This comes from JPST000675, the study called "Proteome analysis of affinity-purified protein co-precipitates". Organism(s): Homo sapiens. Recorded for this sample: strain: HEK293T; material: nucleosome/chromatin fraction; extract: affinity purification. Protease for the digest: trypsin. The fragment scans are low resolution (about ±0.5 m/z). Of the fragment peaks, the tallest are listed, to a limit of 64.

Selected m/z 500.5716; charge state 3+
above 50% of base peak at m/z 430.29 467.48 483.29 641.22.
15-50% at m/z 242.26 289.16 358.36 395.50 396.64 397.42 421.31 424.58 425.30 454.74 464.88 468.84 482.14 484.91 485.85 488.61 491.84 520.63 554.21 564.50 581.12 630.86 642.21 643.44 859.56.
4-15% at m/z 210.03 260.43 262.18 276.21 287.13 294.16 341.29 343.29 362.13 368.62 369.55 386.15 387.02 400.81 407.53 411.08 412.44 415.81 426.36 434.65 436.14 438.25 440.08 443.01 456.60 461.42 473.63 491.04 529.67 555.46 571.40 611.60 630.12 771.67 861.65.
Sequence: LKASENSESEYSR
Conf.: confident, 99%
Lower-ranked matches: nothing close
Precursor mass error: +2.0 ppm
Precursor neutral mass: 1498.693 Da
Annotation: y2 at 262.18; y3 at 425.30; y4 at 554.21; y5 at 641.22; y11^2+ at 630.12; b2 at 242.26; b6 at 643.44; b8 at 859.56; b8^2+ at 430.29; y3 isotope at 426.36; y5 isotope at 642.21